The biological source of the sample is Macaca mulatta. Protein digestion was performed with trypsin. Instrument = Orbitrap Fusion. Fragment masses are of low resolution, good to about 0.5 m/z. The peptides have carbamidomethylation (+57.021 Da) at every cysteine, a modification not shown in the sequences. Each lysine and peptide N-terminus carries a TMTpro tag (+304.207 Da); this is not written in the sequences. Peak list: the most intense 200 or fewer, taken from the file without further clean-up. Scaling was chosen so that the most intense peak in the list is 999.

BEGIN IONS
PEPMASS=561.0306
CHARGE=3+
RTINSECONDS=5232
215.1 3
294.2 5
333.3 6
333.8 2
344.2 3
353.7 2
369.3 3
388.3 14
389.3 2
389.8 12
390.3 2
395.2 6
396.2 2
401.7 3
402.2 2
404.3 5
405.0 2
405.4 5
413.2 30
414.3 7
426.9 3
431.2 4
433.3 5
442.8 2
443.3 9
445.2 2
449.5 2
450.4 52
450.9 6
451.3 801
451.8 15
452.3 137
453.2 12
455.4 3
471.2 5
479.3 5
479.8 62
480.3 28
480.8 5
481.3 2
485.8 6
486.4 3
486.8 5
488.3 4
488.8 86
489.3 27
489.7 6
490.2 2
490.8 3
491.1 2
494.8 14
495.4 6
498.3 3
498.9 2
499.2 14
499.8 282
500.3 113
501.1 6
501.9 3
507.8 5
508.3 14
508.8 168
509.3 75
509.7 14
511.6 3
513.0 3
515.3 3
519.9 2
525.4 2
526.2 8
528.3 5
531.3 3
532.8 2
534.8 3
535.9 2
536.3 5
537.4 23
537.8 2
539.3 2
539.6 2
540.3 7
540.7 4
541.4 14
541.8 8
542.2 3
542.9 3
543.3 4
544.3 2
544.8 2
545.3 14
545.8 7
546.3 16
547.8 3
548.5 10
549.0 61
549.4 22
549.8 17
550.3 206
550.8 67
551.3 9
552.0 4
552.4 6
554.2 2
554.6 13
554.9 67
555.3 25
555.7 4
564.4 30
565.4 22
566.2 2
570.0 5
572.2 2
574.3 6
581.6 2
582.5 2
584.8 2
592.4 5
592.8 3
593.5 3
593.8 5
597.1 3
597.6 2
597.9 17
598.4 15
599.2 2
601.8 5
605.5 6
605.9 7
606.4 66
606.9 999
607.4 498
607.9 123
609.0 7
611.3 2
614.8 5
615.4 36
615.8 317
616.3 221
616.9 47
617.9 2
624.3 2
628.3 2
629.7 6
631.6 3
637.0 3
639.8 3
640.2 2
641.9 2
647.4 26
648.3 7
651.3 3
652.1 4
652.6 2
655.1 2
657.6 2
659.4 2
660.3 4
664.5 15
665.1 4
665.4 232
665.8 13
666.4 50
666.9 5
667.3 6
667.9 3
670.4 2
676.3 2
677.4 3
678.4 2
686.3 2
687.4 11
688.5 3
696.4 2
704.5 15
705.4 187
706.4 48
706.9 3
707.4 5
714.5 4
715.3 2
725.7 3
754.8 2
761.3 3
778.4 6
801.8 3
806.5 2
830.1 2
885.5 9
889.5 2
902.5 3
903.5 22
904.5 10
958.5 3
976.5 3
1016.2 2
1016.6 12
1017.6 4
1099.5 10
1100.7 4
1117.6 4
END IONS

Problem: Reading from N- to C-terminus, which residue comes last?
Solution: Lysine, K.

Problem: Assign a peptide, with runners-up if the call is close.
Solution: VSTLPTITLK
Assignment confidence: 99%

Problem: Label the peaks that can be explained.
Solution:
y1	451.3
y6-H2O^2+	479.8
y6^2+	488.8
b7-H2O^2+	499.8
b7^2+	508.8
b8-H2O^2+	550.3
prec-H2O^3+	555.3
b9-H2O^2+	606.9
b9^2+	615.8
y3-H2O	647.4
y3-H2O isotope	648.3
y3	665.4
b4	705.4
b4 isotope	706.4
b6	903.5
b6 isotope	904.5

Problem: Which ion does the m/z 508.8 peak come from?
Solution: The ion b7^2+ gives the peak at m/z 508.8; it corresponds to the first 7 residues (VSTLPTI), charge 2+.